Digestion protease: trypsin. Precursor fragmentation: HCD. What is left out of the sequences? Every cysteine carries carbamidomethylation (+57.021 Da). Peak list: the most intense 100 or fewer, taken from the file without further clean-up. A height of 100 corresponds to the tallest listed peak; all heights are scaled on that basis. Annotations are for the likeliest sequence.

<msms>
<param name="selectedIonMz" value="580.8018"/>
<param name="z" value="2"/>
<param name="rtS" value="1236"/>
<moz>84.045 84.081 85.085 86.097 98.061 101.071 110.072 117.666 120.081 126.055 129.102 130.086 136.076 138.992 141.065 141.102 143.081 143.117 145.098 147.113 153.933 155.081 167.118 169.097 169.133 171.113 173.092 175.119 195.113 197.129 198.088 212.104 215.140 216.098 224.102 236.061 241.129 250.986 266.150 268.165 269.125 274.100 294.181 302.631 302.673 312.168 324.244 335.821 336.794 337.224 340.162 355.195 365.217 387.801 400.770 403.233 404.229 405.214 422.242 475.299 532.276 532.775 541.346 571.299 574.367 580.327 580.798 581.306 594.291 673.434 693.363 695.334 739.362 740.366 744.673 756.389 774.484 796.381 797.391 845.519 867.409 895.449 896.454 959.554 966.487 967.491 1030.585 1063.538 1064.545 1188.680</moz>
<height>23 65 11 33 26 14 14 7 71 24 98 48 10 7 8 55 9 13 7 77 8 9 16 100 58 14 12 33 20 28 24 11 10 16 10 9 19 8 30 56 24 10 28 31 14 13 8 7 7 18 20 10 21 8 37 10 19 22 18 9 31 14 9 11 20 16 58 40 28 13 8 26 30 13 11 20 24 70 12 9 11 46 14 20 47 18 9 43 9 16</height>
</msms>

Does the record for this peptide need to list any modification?
Modifications to report: none.

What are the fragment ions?
y1 +K 147.113, y2 +F 294.181, y3 +Q 422.242, y5 +GD 594.291, y6 +T 695.334, y7 +T 796.381, y8 +V 895.449, y9 +A 966.487, y10 +P 1063.538, y10^2+ 532.276, b2 +PP 195.113, b3 +A 266.150, b4 +V 365.217, b8 739.362, b9 +Q 867.409, y1-H2O 129.102, y1-NH3 130.086, y3-H2O 404.229, y3-NH3 405.214, a2 167.118, a4 337.224, precursor^2+ 580.798, internal PAV 268.165, immonium Q-NH3 84.045, immonium K-NH3 84.081, immonium Q 101.071, immonium F 120.081, immonium K-NH3 M+1 85.085, y10^2+ M+1 532.775, b8 M+1 740.366, y7 M+1 797.391, y8 M+1 896.454, y9 M+1 967.491, y10 M+1 1064.545

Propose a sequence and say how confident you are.
PPAVTTGDQFK (prob. 99%)

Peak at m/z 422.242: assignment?
At m/z 422.242: y3, corresponding to the last 3 residues (QFK), charge 1+.

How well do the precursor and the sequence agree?
Calculated m/z 580.8009 implies an error of +1.5 ppm.

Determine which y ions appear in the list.
y1, y2, y3, y5, y6, y7, y8, y9 and y10.